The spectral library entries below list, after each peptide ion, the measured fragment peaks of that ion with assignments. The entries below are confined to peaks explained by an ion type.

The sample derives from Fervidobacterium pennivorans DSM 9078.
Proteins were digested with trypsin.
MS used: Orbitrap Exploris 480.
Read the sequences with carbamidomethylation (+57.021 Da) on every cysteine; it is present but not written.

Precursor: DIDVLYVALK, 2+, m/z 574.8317
129.102,0.095 y1-H2O
130.086,0.065 y1-NH3
136.076,0.220 imm(Y)
147.113,0.133 y1
157.133,0.198 int(AL-CO)
185.129,0.054 int(AL)
187.108,0.055 int(DV-CO)
201.123,1.000 a2
215.102,0.047 int(DV)
229.118,0.179 b2
260.197,0.050 y2
328.186,0.084 int(IDV)
331.234,0.104 y3
334.176,0.050 int(YVA)
344.146,0.198 b3
376.224,0.041 int(VLY)
430.303,0.069 y4
447.259,0.041 int(LYVA)
491.249,0.065 int(DVLY)
593.367,0.091 y5
706.448,0.134 y6
805.520,0.058 y7
920.544,0.213 y8
Conf.: 99%

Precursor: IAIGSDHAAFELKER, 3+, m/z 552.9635
120.081,0.174 imm(F)
143.082,0.198 int(AA)
157.134,1.000 a2
175.119,0.431 y1
185.129,0.658 b2
304.162,0.200 y2
545.345,0.151 y4
550.797,0.324 y9++
651.828,0.124 y11++
674.387,0.139 y5
680.338,0.844 y12++
736.880,0.655 y13++
772.399,0.587 y14++
821.454,0.303 y6
892.491,0.648 y7
963.526,0.643 y8
1100.589,0.130 y9
Conf.: 99%

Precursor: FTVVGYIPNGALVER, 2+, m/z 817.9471
120.081,0.282 imm(F)
136.076,0.240 imm(Y)
173.129,0.053 int(TV-CO)
175.119,0.189 y1
185.128,0.033 int(AL)
201.123,0.073 int(TV)
212.102,0.051 int(PN)
221.128,0.067 a2
231.113,0.278 b2-H2O
249.124,0.132 b2
304.166,0.043 y2
320.160,0.070 int(VGY)
330.181,0.311 b3-H2O
348.195,0.058 b3
649.332,0.038 b6-H2O
838.442,0.062 y8-NH3
855.467,1.000 y8
968.549,0.218 y9
1131.610,0.177 y10
1188.636,0.629 y11
1287.706,0.203 y12
1386.766,0.046 y13
Conf.: 99%

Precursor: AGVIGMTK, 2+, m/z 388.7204
129.066,0.253 b2
129.102,0.495 y1-H2O
130.086,0.117 y1-NH3
147.113,0.417 y1
157.097,0.059 int(GV)
171.113,0.050 int(IG)
185.165,0.331 int(VI-CO)
189.070,0.060 int(GM)
200.140,0.061 a3
213.160,0.071 int(VI)
228.134,0.352 b3
230.150,0.115 y2-H2O
233.096,0.044 int(MT)
248.160,0.565 y2
270.180,0.065 int(GVI)
275.158,0.035 y5++
290.116,0.087 int(GMT)
302.154,0.073 int(IGM)
327.203,0.036 int(GVIG)
361.190,0.037 y3-H2O
379.202,0.142 y3
418.213,0.096 y4-H2O
436.222,1.000 y4
531.296,0.067 y5-H2O
549.306,0.968 y5
648.375,0.182 y6
705.395,0.396 y7
Conf.: 99%